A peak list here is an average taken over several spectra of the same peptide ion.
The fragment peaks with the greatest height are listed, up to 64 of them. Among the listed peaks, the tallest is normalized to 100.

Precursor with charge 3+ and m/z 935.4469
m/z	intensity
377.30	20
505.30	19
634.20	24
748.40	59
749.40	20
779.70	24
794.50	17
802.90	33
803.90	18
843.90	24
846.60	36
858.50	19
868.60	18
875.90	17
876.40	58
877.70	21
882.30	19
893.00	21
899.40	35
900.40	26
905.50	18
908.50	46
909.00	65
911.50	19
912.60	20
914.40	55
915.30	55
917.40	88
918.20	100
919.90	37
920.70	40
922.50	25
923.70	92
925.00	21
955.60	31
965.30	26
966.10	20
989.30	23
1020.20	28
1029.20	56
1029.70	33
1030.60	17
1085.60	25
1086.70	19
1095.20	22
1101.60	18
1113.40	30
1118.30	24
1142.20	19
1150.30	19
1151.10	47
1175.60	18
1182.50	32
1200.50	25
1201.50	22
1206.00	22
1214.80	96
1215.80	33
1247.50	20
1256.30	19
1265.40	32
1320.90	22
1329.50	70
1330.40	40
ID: EHGAEIDTLFSPFIEELQNEQTEK (confident, 99%)
Modifications: none
Matched intensity: 43%
Cleavages seen: 13 of 23
Identified fragments:
  505.30 y4+
  634.20 y5+
  748.40 y6+
  876.40 y7+
  989.30 y8+
  1118.30 y9+
  1247.50 y10+
  802.90 y13++
  846.60 y14++
  919.90 y15++
  1113.40 b10+
  1200.50 b11+
  779.70 b14++
  843.90 b15++
  908.50 b16++
  965.30 b17++
  1029.20 b18++
  1214.80 b21++
  1265.40 b22++
  1329.50 b23++
  1101.60 y9-NH3+
  1182.50 b11-H2O+
  1020.20 b18-H2O++
  1256.30 b22-H2O++
  749.40 y6+ 13C
  1201.50 b11+ 13C

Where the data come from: In terms of species, the sample is from Rattus norvegicus. Ions fragmented via CID. The fragment scans are low resolution (about ±0.5 m/z).